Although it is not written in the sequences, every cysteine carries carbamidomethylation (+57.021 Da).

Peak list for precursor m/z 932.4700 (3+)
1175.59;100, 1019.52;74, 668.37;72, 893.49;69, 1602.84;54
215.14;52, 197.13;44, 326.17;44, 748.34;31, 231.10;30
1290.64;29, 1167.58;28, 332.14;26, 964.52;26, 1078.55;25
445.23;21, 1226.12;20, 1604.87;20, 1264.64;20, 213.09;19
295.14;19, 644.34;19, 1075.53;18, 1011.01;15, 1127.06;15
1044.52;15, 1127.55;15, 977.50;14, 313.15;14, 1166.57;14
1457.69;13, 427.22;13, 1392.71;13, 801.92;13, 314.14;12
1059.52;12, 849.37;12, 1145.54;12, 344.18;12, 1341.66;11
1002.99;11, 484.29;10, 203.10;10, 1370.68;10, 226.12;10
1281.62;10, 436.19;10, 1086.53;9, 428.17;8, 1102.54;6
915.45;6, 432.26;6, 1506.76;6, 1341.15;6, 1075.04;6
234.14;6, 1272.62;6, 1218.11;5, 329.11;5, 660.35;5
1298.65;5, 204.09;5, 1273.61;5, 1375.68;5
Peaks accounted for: 234.14 is y2 +SK; 484.29 is y4 +HI; 668.37 is y6 +PS; 893.49 is y8 +PQ; 964.52 is y9 +A; 1078.55 is y10 +N; 1264.64 is y11 +W; 1392.71 is y12 +Q; 1602.84 is y14 +PI; 801.92 is y14++; 1019.52 is y18++; 1127.06 is y20++ +SQ; 1175.59 is y21++ +P; 1226.12 is y22++ +T; 1290.64 is y23++ +E; 1341.15 is y24++ +T; 215.14 is b2 +IT; 344.18 is b3 +E; 445.23 is b4 +T; 1375.68 is y12-NH3; 1011.01 is y18-NH3++; 1075.04 is y19-NH3++; 1166.57 is y21-H2O++; 1281.62 is y23-H2O++; 197.13 is b2-H2O; 326.17 is b3-H2O; 427.22 is b4-H2O; 1272.62 is b23-NH3++; 203.10 is internal TE-CO; 213.09 is internal TE-H2O; 226.12 is internal QP; 231.10 is internal TE; 295.14 is internal PSQ-H2O; 313.15 is internal PSQ; 314.14 is internal TET-H2O; 332.14 is internal TET; 436.19 is internal PNSH; 660.35 is internal PQPSHI; 1075.53 is y19-NH3++ 13C; 1341.66 is y24++ 13C
Likeliest peptide: ITETPSQPNSHPIQWNAPQPSHISK selected as M+1 [90%]
Molecular formula: C123H188N36O39 | Matched intensity: 78% | Bonds covered: 15 of 24

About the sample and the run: Sample from Homo sapiens. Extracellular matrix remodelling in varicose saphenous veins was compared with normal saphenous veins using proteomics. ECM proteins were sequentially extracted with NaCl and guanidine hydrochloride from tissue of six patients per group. Experimental condition: material: saphenous vein tissue; clinical group: normal saphenous vein; extract: 4 M guanidine hydrochloride extract. Fragmentation was carried out by HCD.